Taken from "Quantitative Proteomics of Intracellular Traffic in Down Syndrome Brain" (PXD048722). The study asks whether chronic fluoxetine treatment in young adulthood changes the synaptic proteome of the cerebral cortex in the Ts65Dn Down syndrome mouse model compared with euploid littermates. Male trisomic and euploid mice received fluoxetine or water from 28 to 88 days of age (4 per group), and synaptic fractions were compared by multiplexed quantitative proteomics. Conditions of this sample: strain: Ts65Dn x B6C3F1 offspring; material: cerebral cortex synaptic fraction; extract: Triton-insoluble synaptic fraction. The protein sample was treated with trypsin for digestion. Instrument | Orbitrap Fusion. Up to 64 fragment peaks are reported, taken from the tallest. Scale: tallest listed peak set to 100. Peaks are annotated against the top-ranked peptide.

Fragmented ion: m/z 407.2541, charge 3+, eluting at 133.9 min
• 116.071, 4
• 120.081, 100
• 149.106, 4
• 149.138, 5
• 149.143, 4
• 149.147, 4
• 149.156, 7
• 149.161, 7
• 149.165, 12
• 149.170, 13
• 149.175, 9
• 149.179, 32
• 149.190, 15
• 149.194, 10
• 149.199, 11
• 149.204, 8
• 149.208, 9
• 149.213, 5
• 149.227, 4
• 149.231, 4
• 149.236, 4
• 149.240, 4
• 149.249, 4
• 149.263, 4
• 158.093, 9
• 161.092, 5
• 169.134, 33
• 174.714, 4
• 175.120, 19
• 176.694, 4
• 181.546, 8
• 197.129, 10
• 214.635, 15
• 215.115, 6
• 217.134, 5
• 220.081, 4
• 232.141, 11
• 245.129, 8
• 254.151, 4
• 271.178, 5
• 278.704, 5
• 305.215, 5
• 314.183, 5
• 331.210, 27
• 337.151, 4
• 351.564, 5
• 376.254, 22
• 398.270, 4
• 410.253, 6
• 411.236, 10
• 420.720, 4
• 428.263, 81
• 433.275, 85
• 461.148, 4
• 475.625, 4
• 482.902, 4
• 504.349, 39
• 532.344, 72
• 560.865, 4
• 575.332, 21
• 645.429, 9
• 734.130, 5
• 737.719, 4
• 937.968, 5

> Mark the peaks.
immonium F 120.081, b2 433.275, y4 428.263, b3 532.344, a3 504.349, int(PV-CO) 169.134, y3 331.210, b1 376.254, y5 575.332, y1 175.120, y4(2+) 214.635, y2 232.141, int(PV) 197.129, y4-NH3 411.236, y1-NH3 158.093, b4 645.429, int(FP) 245.129, y4-H2O 410.253, y2-NH3 215.115, cleaved tag 305.215, y3-NH3 314.183, int(FP-CO) 217.134, int(PVG) 254.151

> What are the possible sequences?
[+304.2071]-AGVIFPVGR
Match confidence: 0.99
Next best: none